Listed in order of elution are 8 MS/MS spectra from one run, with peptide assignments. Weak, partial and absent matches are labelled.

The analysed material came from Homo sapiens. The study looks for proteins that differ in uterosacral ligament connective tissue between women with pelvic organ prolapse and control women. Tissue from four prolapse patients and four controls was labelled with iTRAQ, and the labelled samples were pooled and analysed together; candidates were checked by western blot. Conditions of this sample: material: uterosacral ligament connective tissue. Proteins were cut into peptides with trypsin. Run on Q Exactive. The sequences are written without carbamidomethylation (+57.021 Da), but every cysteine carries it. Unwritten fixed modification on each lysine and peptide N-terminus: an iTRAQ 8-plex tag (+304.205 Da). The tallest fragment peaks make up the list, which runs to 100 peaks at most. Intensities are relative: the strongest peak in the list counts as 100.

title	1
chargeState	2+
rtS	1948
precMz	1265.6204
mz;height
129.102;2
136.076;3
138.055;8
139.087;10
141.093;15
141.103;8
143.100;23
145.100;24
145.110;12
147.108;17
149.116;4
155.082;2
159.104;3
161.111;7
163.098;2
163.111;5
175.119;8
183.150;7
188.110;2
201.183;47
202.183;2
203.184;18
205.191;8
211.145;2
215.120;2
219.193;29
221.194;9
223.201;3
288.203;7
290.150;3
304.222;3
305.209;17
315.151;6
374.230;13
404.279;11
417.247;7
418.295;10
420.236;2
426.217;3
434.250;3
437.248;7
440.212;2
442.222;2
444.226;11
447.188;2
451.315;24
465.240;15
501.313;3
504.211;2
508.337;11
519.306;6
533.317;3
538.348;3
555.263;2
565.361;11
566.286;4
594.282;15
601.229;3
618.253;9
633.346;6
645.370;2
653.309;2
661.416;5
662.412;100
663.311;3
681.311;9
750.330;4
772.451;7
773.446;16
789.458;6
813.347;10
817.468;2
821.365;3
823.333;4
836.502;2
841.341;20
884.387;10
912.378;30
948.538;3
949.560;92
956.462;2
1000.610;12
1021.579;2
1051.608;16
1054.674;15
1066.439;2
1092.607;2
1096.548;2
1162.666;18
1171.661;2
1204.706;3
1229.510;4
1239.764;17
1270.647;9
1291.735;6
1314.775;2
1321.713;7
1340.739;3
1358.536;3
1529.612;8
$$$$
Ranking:
  CESCAPGYEGNPIQPGGK as its M+1 isotope (99%)
Molecular formula: C93[13C]14H169N29[15N]2O35S2; Intensity explained: 35%; Neutral mass: 2529.226 Da (M+1 peak)
Matched peaks:
ion	m/z
y1	451.315
y2	508.337
y3	565.361
y4	662.412
y7	1000.610
y9	1171.661
b1	465.240
b2	594.282
b3	681.311
b4	841.341
b5	912.378
b7	1066.439
b8	1229.510
b9	1358.536
b11	1529.612
y4-NH3	645.370
y5-NH3	773.446
b3-H2O	663.311
b4-H2O	823.333
a1	437.248
a2	566.286
a3	653.309
a4	813.347
a5	884.387
immonium Y	136.076
intact tag	305.209

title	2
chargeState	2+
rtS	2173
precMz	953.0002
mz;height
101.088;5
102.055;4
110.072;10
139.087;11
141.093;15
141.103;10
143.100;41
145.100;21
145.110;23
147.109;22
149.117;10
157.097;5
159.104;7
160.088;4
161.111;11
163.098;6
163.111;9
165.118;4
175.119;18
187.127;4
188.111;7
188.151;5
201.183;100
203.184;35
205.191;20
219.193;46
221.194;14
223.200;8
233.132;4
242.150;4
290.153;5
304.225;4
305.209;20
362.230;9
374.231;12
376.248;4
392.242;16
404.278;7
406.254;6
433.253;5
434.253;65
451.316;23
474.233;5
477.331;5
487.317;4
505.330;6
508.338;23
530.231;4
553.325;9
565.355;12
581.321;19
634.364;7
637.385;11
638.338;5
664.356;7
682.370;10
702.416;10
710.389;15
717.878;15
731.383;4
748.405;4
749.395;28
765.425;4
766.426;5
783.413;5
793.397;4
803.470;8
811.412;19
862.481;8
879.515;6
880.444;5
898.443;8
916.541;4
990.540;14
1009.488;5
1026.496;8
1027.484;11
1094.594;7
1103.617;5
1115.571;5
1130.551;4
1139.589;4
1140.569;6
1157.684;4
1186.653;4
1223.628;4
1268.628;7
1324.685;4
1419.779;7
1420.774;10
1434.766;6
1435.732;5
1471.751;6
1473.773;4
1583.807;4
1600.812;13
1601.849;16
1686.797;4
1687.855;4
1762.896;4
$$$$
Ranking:
  EFTESQLQ[Deamidated]EGK (98%)
Molecular formula: C69[13C]14H133N19[15N]2O29; Intensity explained: 30%; Neutral mass: 1903.986 Da
Matched peaks:
ion	m/z
y1	451.316
y2	508.338
y3	637.385
y4	766.426
y5	879.515
y7	1094.594
y8	1223.628
y9	1324.685
y10	1471.751
b1	434.253
b2	581.321
b3	682.370
b4	811.412
b5	898.443
b6	1026.496
b7	1139.589
b8	1268.628
y4-H2O	748.405
y4-NH3	749.395
y5-NH3	862.481
y6-NH3	990.540
b3-H2O	664.356
b4-H2O	793.397
a1	406.254
a2	553.325
a4	783.413
immonium E	102.055
intact tag	305.209

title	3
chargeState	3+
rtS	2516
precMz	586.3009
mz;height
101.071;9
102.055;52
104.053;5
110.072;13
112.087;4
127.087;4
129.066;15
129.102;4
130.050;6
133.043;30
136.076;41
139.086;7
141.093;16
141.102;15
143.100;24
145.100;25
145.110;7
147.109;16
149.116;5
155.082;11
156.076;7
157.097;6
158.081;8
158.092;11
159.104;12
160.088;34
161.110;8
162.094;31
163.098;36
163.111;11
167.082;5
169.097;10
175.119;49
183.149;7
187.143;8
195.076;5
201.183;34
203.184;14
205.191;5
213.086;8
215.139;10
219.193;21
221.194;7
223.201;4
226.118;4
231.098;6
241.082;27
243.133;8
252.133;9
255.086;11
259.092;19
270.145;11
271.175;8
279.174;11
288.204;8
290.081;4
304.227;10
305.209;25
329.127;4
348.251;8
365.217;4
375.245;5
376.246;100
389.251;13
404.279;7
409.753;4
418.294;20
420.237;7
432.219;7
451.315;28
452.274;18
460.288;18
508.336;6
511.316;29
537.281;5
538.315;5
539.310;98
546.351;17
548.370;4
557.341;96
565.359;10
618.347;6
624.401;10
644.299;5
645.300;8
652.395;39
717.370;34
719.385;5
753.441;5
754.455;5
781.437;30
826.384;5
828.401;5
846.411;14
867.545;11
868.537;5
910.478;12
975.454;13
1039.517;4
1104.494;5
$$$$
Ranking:
  AYLEEECPATLR as its M+1 isotope (99%)
Molecular formula: C69[13C]7H122N19[15N]O25S; Intensity explained: 56%; Neutral mass: 1755.881 Da (M+1 peak)
Matched peaks:
ion	m/z
y1	175.119
y2	288.204
y3	389.251
y4	460.288
y5	557.341
y5^2	279.174
y6	717.370
y7	846.411
y8	975.454
y9	1104.494
b1	376.246
b2	539.310
b3	652.395
b4	781.437
b5	910.478
b6	1039.517
y1-NH3	158.092
y2-NH3	271.175
y7-H2O	828.401
a1	348.251
a2	511.316
a3	624.401
a4	753.441
int. PA-CO	141.102
int. PA	169.097
int. TL-CO	187.143
int. TL	215.139
int. EE-CO	231.098
int. EE-H2O	241.082
int. LE	243.133
int. PAT-H2O	252.133
int. EE	259.092
int. PAT	270.145
int. EC	290.081
int. CPA	329.127
immonium E	102.055
immonium R-NH3	112.087
immonium C(cam)	133.043
immonium Y	136.076

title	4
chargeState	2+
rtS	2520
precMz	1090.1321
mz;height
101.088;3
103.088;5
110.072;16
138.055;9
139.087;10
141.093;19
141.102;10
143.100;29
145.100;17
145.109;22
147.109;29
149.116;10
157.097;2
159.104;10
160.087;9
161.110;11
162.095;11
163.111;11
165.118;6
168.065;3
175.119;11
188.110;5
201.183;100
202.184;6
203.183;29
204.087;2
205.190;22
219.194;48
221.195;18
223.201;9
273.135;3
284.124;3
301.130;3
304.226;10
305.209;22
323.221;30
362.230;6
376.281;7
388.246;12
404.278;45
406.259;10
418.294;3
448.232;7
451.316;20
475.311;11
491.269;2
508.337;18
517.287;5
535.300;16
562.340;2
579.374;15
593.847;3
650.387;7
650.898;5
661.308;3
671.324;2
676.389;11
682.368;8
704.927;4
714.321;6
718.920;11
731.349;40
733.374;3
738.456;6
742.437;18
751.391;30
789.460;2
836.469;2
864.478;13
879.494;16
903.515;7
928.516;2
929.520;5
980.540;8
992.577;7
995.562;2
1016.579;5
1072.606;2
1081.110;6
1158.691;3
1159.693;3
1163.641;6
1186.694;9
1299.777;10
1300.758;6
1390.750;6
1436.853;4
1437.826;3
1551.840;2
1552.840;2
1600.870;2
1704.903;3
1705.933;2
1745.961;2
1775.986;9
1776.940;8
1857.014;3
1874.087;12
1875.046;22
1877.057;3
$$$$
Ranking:
  VASNLNLKPGECLR (99%)
Molecular formula: C80[13C]14H163N27[15N]2O27S; Intensity explained: 23%; Neutral mass: 2178.250 Da
Matched peaks:
ion	m/z
y1	175.119
y3	448.232
y6	731.349
y7	1163.641
y9	1390.750
y12	1704.903
y13	1775.986
b1	404.278
b2	475.311
b3	562.340
b4	676.389
b5	789.460
b6	903.515
b7	1016.579
y6-NH3	714.321
y11-NH3	1600.870
y13-H2O^2	879.494
b12-NH3	1875.046
a1	376.281
prec-H2O^2	1081.110
intact tag	305.209

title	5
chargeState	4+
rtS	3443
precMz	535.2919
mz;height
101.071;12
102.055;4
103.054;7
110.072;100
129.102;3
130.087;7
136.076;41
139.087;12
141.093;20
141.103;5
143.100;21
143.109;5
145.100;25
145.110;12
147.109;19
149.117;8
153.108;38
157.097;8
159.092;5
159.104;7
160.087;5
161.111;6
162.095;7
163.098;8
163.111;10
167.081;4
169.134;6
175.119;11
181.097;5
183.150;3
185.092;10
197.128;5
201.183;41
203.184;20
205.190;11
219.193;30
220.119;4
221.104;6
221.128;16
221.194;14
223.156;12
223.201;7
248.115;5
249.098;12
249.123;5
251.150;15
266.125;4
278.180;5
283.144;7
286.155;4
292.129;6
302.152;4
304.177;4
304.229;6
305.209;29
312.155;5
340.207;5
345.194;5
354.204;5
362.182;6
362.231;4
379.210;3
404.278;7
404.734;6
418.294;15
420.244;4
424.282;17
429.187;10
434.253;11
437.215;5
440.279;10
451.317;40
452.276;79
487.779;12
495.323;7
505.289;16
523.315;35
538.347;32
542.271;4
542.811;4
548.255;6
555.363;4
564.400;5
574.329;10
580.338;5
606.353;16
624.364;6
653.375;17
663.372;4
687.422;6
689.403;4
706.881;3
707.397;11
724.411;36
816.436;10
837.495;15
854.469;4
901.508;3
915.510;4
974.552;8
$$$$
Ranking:
  FATTFYQHLADSK as its M+1 isotope (98%)
Molecular formula: C85[13C]14H149N23[15N]2O27; Intensity explained: 44%; Neutral mass: 2137.138 Da (M+1 peak)
Matched peaks:
ion	m/z
y1	451.317
y2	538.347
y3	653.375
y4	724.411
y5	837.495
y6	974.552
y6^2	487.779
y9^2	706.881
b1	452.276
b2	523.315
b3	624.364
b3-H2O	606.353
b4-H2O	707.397
b5-H2O	854.469
a1	424.282
a2	495.323
int. QHL	379.210
int. YQH	429.187
int. HLAD	437.215
int. YQHL	542.271
immonium Q	101.071
immonium H	110.072
immonium Y	136.076
intact tag	305.209

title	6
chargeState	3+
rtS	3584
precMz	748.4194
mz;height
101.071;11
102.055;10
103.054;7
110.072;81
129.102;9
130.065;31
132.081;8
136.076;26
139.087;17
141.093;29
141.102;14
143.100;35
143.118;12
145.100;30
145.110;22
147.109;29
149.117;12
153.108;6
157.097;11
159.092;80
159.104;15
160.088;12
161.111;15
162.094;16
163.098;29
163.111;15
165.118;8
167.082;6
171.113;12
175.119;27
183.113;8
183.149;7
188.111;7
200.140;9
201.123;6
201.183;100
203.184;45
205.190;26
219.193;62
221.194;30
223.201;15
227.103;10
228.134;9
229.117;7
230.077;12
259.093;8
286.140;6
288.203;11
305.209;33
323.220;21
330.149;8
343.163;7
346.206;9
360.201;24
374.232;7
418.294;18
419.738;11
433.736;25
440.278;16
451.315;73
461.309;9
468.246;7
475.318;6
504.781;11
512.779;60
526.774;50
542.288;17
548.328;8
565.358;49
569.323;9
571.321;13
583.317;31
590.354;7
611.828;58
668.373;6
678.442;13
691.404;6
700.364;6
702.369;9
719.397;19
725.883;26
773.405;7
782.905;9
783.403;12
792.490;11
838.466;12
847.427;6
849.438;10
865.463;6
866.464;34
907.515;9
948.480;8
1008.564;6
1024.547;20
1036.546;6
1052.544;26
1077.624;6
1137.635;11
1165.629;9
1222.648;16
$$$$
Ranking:
  REEFWLGLDNLNK as its M+1 isotope (99%)
Molecular formula: C88[13C]14H160N26[15N]2O28; Intensity explained: 38%; Neutral mass: 2242.236 Da (M+1 peak)
Matched peaks:
ion	m/z
y1	451.315
y2	565.358
y3	678.442
y4	792.490
y5	907.515
y7	1077.624
b1	461.309
b2	590.354
b3	719.397
b3^2	360.201
b4	866.464
b4^2	433.736
b5	1052.544
b5^2	526.774
b6	1165.629
b6^2	583.317
b7	1222.648
b7^2	611.828
b8^2	668.373
b9^2	725.883
b10^2	782.905
y2-NH3	548.328
b3-NH3	702.369
b4-NH3	849.438
a3	691.404
a4	838.466
a5	1024.547
a6	1137.635
int. GLD	286.140
int. LDN	343.163
immonium E	102.055
immonium W	159.092
intact tag	305.209
b10^2 iso1	783.403

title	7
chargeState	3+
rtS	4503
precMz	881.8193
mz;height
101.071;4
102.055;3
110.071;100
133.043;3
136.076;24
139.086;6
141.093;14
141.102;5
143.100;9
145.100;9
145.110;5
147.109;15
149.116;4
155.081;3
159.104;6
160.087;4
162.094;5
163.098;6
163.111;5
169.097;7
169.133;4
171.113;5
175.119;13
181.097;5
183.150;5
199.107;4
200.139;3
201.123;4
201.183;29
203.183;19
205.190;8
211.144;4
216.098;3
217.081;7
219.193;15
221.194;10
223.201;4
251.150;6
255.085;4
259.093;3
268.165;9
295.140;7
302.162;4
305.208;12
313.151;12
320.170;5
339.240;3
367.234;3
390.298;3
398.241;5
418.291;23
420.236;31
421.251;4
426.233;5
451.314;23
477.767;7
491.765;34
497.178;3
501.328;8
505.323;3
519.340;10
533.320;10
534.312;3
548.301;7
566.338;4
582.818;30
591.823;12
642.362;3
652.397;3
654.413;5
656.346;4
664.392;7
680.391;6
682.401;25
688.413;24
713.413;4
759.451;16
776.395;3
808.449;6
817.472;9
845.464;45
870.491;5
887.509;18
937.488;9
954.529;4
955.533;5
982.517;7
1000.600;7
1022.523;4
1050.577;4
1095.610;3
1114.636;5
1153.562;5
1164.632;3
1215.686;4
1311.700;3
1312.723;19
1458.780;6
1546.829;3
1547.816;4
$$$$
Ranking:
  ITYYHLSFPTNIQAPAVVFR as its M+2 isotope (99%)
Molecular formula: C119[13C]7H189N30[15N]O31; Intensity explained: 61%; Neutral mass: 2642.436 Da (M+2 peak)
Matched peaks:
ion	m/z
y1	175.119
y3	421.251
y6	688.413
y7	759.451
y8	887.509
y9	1000.600
y10	1114.636
y11	1215.686
y12	1312.723
y14	1546.829
b1	418.291
b2	519.340
b3	682.401
b4	845.464
b5	982.517
b5^2	491.765
b6	1095.610
b6^2	548.301
b7^2	591.823
y8-NH3	870.491
b2-H2O	501.328
b3-H2O	664.392
b7-H2O	1164.632
b7-H2O^2	582.818
b8-H2O	1311.700
b8-H2O^2	656.346
a1	390.298
a3	654.413
a4	817.472
a5	954.529
int. AP-CO	141.102
int. AP	169.097
int. AV	171.113
int. PT-H2O	181.097
int. PT	199.107
int. LS	201.123
int. TN	216.098
int. HL	251.150
int. PAV	268.165
int. PTN-H2O	295.140
int. PTN	313.151
int. PAVV	367.234
int. PTNI	426.233
immonium Q	101.071
immonium H	110.071
immonium Y	136.076
intact tag	305.208
a5 iso1	955.533

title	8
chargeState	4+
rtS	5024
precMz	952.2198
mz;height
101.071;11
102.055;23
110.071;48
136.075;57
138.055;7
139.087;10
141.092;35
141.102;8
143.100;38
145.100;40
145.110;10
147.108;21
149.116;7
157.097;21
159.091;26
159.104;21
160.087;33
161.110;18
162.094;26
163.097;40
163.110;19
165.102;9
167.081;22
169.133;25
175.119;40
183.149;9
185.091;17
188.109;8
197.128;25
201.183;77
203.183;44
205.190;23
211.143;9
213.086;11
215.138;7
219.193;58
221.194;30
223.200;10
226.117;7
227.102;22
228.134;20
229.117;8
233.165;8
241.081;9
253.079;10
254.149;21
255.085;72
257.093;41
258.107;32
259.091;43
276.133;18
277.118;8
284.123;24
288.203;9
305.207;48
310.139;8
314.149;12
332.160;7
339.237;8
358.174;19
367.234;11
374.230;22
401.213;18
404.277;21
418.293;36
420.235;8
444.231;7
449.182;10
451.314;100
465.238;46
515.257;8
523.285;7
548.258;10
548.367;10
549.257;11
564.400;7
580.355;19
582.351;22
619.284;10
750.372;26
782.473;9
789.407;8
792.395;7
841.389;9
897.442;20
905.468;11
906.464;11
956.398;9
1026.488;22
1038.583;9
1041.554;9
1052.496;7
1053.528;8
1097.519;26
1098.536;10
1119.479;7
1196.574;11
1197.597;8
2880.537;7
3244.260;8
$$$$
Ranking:
  ECVGFEAVQEVPVGLVQPASATLYDYYNPER as its M+1 isotope (75%)
  ECVGFEAVQ[Deamidated]EVPVGLVQPASATLYDYYNPER (5%)
  ECVGFEAVQEVPVGLVQ[Deamidated]PASATLYDYYNPER (5%)
A deamidated peptide is hard to tell from a heavier isotope of the unmodified one.
Neutral mass: 3804.850 Da (M+1 peak)
Matched peaks, assuming the first:
ion	m/z
y1	175.119
y3	401.213
y4	515.257
y6	841.389
y7	956.398
y8	1119.479
b4	750.372
b5	897.442
b6	1026.488
b7	1097.519
b8	1196.574
immonium Q	101.071
immonium E	102.055
immonium Y	136.075